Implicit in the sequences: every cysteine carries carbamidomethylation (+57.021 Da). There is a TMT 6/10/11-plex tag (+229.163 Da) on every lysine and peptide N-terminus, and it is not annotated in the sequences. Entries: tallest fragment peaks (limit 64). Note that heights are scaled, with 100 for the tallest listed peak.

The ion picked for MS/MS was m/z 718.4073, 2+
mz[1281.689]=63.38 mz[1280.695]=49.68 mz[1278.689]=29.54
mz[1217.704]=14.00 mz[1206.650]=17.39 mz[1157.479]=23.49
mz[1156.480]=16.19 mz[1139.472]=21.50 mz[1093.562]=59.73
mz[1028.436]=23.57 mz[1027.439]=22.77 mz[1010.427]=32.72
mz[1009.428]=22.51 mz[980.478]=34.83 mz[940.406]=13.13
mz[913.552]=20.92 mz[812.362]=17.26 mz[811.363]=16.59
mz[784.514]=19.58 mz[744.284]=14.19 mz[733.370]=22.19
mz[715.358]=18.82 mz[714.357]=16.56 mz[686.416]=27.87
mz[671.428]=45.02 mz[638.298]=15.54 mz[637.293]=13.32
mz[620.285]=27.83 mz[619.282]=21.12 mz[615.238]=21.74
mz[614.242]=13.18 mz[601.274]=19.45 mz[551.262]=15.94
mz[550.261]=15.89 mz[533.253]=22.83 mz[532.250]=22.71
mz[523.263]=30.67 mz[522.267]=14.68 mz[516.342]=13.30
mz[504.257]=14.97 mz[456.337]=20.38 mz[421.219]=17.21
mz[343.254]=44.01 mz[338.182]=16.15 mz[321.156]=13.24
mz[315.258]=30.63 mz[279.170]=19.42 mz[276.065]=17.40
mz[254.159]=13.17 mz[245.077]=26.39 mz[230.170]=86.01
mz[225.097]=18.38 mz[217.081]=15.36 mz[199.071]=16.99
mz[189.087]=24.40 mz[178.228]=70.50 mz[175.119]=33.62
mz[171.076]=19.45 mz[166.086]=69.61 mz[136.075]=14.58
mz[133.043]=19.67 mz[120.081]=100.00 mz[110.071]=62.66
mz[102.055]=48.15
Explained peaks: 175.119 [y1], 338.182 [y2], 523.263 [y4], 980.478 [y8], 1093.562 [y9], 343.254 [b1], 456.337 [b2], 671.428 [b4], 784.514 [b5], 913.552 [b6], 321.156 [y2-17], 315.258 [a1], 102.055 [Imm-E], 136.075 [Imm-Y], 230.170 [intact tag]
Top candidate: IITNLENAYR (0.99)
Modified residues: only the fixed ones
Molecular formula: C61[13C]4H107N16[15N]O19
Share of listed intensity explained: 29%
Observed mass: 1434.800 Da

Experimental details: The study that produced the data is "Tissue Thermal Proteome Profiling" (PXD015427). Biological source: Rattus norvegicus. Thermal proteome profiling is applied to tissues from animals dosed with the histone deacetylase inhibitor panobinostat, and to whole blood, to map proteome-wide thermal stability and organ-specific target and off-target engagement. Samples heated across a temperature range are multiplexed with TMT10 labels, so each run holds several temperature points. enzyme=trypsin. How were the spectra acquired? On Q Exactive, using HCD.